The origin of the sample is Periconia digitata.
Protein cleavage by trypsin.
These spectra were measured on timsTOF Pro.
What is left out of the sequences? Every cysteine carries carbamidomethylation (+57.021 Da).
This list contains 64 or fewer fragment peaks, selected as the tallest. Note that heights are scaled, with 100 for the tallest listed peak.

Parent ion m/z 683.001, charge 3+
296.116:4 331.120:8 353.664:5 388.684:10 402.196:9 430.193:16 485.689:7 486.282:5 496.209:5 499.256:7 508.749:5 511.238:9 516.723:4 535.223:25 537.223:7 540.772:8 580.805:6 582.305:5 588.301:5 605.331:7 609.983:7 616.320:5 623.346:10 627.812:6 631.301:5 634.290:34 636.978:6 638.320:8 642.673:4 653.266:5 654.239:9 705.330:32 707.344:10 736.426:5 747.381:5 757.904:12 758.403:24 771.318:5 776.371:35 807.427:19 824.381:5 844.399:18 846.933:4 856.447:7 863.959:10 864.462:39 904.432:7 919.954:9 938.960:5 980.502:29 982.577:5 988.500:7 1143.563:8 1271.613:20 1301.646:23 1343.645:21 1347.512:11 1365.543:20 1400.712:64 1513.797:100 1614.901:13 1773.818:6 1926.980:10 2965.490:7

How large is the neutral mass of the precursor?
In daltons, 2045.981, from (m/z − 1.00728) × 3.

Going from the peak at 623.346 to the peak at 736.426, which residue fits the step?
The spacing of 113.080 matches leucine or isoleucine (L/I), whose residue mass is 113.084.

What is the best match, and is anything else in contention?
ATTLVHLEDYQAAVECAR [99%]

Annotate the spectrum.
y7 776.37, y5 634.29, y6 705.33, b9 980.50, y4 535.22, b11 1271.61, b13++ 707.34, b6 623.35, y7++ 388.68, b10 1143.56, b6-H2O 605.33, y8 904.43, y15 1773.82, b11-NH3++ 627.81, b5 486.28, b7 736.43

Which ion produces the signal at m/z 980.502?
The ion b9 gives the peak at m/z 980.502; it corresponds to the first 9 residues (ATTLVHLED), charge 1+.